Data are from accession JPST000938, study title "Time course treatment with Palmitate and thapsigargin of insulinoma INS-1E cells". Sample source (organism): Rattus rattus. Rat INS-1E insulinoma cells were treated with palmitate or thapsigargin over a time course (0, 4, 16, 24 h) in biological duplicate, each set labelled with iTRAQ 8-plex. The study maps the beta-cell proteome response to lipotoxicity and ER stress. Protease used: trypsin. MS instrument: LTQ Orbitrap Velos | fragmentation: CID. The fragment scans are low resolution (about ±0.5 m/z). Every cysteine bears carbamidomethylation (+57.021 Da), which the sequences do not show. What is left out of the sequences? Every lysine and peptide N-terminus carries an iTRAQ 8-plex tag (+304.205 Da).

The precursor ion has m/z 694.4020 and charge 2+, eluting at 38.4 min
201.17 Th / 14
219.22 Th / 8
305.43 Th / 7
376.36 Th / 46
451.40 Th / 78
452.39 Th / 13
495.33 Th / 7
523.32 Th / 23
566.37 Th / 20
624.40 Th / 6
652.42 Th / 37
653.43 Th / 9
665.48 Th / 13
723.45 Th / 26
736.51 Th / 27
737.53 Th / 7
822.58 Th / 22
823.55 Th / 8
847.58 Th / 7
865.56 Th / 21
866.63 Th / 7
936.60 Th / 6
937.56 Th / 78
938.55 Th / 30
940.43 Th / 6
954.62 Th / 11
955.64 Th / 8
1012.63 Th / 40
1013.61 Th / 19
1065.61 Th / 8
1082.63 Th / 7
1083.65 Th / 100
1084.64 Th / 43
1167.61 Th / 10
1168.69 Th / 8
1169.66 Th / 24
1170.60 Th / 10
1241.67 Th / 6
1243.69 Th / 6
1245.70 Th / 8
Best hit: AFEAVDK
Estimated confidence: almost certain, 99%
Next best: -
Modified residues: only the fixed ones
Chemical formula: C49[13C]14H102N14[15N]2O18
Calculated mass: 1386.7968 Da
Matched intensity: 65%
Cleavages seen: 6 of 6
Protein: DnaJ homolog subfamily C member 8 (Dnajc8, Q642C0)
Location: 99-105
Residues the ladder does not order: none
Peaks accounted for: {"376.36": "b1+", "451.40": "y1+", "452.39": "y1+ isotope", "495.33": "a2+", "523.32": "b2+", "566.37": "y2+", "624.40": "a3+", "652.42": "b3+", "653.43": "b3+ isotope", "665.48": "y3+", "723.45": "b4+", "736.51": "y4+", "737.53": "y4+ isotope", "822.58": "b5+", "823.55": "b5+ isotope", "847.58": "y5-H2O+", "865.56": "y5+", "866.63": "y5+ isotope", "937.56": "b6+", "938.55": "b6+ isotope", "1012.63": "y6+", "1013.61": "y6+ isotope"}